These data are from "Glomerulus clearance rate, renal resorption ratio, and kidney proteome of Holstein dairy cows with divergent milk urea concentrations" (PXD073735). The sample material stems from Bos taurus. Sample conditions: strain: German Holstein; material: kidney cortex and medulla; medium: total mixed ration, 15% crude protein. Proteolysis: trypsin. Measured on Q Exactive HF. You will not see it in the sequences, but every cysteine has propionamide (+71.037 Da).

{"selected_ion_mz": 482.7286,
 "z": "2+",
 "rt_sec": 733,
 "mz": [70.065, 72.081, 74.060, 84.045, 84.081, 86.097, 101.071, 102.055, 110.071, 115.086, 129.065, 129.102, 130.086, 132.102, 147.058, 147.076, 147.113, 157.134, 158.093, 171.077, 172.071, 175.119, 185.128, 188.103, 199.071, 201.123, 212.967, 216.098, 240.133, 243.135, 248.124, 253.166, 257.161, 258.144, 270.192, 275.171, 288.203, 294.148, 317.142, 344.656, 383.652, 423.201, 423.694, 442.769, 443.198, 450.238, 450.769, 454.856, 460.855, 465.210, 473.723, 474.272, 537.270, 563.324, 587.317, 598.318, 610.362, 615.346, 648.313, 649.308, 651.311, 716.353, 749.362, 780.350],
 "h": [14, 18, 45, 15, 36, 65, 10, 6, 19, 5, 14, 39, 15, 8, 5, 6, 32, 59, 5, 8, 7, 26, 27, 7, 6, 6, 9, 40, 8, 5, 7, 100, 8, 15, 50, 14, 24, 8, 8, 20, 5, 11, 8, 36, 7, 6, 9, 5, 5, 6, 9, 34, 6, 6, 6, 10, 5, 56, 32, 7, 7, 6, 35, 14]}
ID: TNTCGELR
Assignment confidence: secure
Mods: only the fixed ones; Share of listed intensity explained: 37%; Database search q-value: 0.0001
Annotation:
175.119: y1
288.203: y2
474.272: y4
648.313: y5
749.362: y6
216.098: b2
317.142: b3
158.093: y1-NH3
270.192: y2-H2O
423.201: y7-H2O++
423.694: y7-NH3++
199.071: b2-NH3
74.060: a1
188.103: a2
473.723: parent-H2O++
84.045: immonium E-H2O
86.097: immonium L/I
102.055: immonium E